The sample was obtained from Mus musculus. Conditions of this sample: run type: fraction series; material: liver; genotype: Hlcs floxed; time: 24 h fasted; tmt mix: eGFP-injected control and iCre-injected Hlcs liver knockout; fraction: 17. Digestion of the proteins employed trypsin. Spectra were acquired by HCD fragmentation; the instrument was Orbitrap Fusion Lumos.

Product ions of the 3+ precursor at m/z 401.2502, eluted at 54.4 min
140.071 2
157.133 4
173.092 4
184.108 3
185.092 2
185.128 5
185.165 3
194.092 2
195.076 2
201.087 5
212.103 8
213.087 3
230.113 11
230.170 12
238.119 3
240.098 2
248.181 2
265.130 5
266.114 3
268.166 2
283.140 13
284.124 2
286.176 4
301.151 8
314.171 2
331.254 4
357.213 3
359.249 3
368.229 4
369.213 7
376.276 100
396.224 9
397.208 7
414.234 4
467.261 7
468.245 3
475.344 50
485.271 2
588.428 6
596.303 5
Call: QTALAELVK(+229.16) (99%)
Mods: a TMT 6/10/11-plex tag on K9
Monoisotopic mass: 1200.7281 Da
Precursor mass error: +0.6 ppm
Bond coverage: 7 of 8
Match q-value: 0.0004
Protein: Albumin (Alb, P07724)
Position in protein: 550-558
Taxon: Mus musculus
Neutral mass: 1200.729 Da
Order not fixed by the main ion series: Q1-T2
Peaks accounted for: 376.276 is y(1); 475.344 is y(2); 588.428 is y(3); 230.113 is b(2); 301.151 is b(3); 414.234 is b(4); 485.271 is b(5); 359.249 is y(1)-NH3; 212.103 is b(2)-H2O; 213.087 is b(2)-NH3; 283.140 is b(3)-H2O; 284.124 is b(3)-NH3; 396.224 is b(4)-H2O; 397.208 is b(4)-NH3; 467.261 is b(5)-H2O; 468.245 is b(5)-NH3; 596.303 is b(6)-H2O; 157.133 is internal AL-CO; 173.092 is internal TA; 185.128 is internal AL; 201.087 is internal AE; 268.166 is internal TAL-H2O; 286.176 is internal TAL; 314.171 is internal LAE; 357.213 is internal TALA; 230.170 is whole tag